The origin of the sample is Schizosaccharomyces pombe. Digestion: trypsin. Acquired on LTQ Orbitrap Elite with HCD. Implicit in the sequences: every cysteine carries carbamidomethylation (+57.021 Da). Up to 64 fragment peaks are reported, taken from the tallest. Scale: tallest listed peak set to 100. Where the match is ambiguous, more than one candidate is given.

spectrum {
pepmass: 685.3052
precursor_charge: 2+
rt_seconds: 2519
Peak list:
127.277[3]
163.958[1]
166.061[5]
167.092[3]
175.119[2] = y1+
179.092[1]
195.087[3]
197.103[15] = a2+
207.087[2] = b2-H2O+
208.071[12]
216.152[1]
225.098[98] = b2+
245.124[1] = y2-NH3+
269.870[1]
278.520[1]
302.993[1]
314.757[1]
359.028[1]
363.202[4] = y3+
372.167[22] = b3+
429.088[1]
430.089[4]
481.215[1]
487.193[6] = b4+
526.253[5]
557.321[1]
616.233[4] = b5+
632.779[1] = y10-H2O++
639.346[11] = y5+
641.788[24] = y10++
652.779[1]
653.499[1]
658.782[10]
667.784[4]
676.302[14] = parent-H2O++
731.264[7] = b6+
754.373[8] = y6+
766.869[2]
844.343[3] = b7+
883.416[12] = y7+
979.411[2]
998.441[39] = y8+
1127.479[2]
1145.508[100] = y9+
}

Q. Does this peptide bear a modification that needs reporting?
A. No.

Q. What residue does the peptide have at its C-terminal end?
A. Arginine (R).

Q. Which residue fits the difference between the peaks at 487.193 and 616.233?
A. Peak-to-peak difference 129.040; matches glutamate (E), residue mass 129.043.

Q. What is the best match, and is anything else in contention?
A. {"SHFDEDLYTSR": "confident, 99%"}

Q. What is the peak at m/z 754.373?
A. The peak at m/z 754.373 comes from y6+, that is, the last 6 residues (DLYTSR), charge 1+.

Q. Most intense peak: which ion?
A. Peak at m/z 1145.508, assigned y9+: the last 9 residues (FDEDLYTSR), charge 1+.

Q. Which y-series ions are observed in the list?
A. y1, y3, y5, y6, y7, y8, y9 and y10.